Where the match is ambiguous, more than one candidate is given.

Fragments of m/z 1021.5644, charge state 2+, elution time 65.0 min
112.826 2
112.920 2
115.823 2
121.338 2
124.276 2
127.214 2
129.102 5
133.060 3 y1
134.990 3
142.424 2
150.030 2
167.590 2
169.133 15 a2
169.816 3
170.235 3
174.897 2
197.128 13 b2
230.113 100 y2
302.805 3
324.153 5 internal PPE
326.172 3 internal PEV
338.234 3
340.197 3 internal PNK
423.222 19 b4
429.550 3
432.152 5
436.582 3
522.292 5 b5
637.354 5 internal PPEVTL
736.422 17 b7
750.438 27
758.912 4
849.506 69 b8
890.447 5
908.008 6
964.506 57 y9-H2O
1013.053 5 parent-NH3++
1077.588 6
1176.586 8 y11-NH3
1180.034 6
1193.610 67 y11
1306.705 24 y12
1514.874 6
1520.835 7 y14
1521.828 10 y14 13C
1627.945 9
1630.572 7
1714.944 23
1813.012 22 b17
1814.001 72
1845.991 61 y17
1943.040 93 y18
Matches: {"VPPEVTLLPNKPVELGEPN": 0.90}
Calculated mass: 2041.1096 Da
Error: +2.3 ppm
Intensity explained: 73%
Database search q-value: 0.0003
Order taken from the database: P3-E4, T6-L7, P9-E17

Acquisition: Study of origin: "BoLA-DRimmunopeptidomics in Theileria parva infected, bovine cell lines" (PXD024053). Biological source: Bos taurus. No protease was added before measurement.